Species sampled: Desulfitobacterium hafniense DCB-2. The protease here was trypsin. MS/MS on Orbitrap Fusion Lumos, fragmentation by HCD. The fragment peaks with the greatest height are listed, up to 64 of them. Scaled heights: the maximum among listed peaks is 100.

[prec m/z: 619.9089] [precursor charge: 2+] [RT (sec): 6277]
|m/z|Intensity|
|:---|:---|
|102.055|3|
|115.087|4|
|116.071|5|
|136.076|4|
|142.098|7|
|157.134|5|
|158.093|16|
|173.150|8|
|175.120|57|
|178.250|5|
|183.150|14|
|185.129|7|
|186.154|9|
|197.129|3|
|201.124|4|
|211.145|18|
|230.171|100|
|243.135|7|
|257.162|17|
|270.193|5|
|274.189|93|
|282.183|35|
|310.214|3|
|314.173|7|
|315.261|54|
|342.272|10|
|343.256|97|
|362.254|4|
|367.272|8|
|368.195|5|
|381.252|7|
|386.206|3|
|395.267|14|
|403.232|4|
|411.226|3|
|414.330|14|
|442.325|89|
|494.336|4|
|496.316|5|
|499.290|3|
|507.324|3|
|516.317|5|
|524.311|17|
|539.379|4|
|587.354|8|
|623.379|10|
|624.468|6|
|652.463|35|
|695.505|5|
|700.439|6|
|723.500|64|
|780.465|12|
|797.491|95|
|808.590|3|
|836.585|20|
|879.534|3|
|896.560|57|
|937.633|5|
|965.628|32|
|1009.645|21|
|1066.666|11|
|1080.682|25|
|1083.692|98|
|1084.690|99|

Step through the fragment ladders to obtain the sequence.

The precursor at m/z 619.9089 with charge 2+ has a neutral mass of 1237.803 Da.

For the y series, read from the C-terminus and start from water plus a proton (19.018):
y1 175.120: +156.102 = R
y2 274.189: +99.069 = V
y3 403.232: +129.043 = E
y4 516.317: +113.085 = L/I
y5 587.354: +71.037 = A
y6 700.439: +113.085 = L/I
y7 797.491: +97.052 = P
y8 896.560: +99.069 = V
The last y ion falls 342.25 short of MH+, which corresponds to L/I with the terminal +229.16

The b ions, taken from the N-terminus, build up from a proton (1.007):
b1 343.256: +342.249 = L/I with the terminal +229.16
b2 442.325: +99.069 = V
b3 539.379: +97.054 = P
b4 652.463: +113.084 = L/I
b5 723.500: +71.037 = A
b6 836.585: +113.085 = L/I
b7 965.628: +129.043 = E
End of the b ladder to MH+ - H2O: 255.17 = a gap that could be R + V

The peptide comes out as [TMT6plex]-IVPLALEVR, calculated mass 1237.796 Da. Note that the steps do not separate L from I.

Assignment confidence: firm, 99%
Peak labels:
- intact tag, 230.171
- b1, 343.256
- y7, 797.491
- y2, 274.189
- b2, 442.325
- b5, 723.500
- y1, 175.120
- y8, 896.560
- a1, 315.261
- b4, 652.463
- int PLA, 282.183
- b7, 965.628
- b6, 836.585
- int PL, 211.145
- int PLALE, 524.311
- y2-NH3, 257.162
- y1-NH3, 158.093
- int PL-CO, 183.150
- int PLAL, 395.267
- a2, 414.330
- y7-NH3, 780.465
- int PLALEV, 623.379
- y5, 587.354
- int VPLA, 381.252
- int LE, 243.135
- int LA, 185.129
- int ALE, 314.173
- a4, 624.468
- y6, 700.439
- a5, 695.505
- y4, 516.317
- int LA-CO, 157.134
- a7, 937.633
- y3, 403.232
- b3, 539.379
- y4-NH3, 499.290
- int VP, 197.129
- y3-NH3, 386.206
- int VPL, 310.214
- immonium E, 102.055
- a6, 808.590
- y8-NH3, 879.534